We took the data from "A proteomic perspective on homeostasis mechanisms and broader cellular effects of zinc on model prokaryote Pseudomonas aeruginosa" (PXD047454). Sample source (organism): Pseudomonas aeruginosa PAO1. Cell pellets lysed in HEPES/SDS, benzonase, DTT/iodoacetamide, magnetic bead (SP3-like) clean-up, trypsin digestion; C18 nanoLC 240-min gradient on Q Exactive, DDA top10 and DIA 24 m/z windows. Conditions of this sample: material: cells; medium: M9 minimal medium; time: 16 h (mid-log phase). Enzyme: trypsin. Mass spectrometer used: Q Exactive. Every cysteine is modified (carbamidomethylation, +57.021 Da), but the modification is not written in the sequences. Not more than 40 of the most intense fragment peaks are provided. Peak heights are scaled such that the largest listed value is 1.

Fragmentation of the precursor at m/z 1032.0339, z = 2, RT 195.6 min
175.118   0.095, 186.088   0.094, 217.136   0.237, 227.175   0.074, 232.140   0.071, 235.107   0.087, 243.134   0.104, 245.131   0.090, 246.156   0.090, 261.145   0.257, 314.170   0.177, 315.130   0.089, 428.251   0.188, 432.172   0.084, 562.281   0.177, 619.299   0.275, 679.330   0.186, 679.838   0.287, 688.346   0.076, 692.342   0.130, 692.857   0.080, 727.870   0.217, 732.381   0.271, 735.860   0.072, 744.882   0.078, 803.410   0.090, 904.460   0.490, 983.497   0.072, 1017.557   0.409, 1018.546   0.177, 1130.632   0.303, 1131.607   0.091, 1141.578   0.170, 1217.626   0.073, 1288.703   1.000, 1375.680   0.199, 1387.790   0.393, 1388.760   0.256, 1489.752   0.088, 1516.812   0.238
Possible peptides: {"MLSSQEVGTLITALGCGIGR": "99%"}
Precursor error: -0.9 ppm; Bonds covered: 12 of 19; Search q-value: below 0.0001; From protein: DNA gyrase subunit B (gyrB, Q9I7C2); Protein positions: 463-482
Fragment matches:
mz,ion
175.12,y1
232.14,y2
562.28,y5
619.30,y6
732.38,y7
803.41,y8
904.46,y9
1017.56,y10
1130.63,y11
1288.70,y13
1516.81,y15
245.13,b2
217.14,a2
227.18,int. LI
432.17,int. SSQE